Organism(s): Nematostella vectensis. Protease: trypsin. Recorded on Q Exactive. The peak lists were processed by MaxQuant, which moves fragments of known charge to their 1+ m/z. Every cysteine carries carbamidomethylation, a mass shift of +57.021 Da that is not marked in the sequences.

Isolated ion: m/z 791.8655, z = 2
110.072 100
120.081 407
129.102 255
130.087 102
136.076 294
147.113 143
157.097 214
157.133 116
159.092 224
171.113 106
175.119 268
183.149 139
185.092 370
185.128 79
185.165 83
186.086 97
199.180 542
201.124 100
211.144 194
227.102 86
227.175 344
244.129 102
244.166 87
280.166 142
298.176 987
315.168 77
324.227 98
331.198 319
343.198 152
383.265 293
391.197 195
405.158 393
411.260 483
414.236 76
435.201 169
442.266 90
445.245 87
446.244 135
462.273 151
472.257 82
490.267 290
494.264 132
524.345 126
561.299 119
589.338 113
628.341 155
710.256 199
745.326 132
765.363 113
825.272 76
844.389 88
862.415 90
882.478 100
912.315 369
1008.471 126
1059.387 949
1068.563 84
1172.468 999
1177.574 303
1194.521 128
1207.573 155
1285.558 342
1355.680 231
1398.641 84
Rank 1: SPLIIFSDCDMER
Reliability: near certain, 99%
Elemental formula: C67H107N17O23S2
Theoretical neutral mass: 1581.7167 Da
Share of listed intensity explained: 56%
Bond coverage: 8 of 12
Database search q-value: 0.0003
Protein: 10-formyltetrahydrofolate dehydrogenase (NEMVEDRAFT_v1g200699, A7RQR3)
Taxon: Nematostella vectensis
Neutral mass: 1581.716 Da
Residues the ladder does not order: S1-P2, S7-D8, C9-D10, M11-E12
Assigned peaks:
120.081 imm F
157.097 a2
175.119 y1
183.149 int PL-CO
185.092 b2
199.180 int LI-CO
211.144 int PL
227.175 int LI
280.166 b3-H2O
298.176 b3
324.227 int PLI
383.265 a4
411.260 b4
435.201 y3
524.345 b5
710.256 y5
912.315 y7
1059.387 y8
1172.468 y9
1285.558 y10
1398.641 y11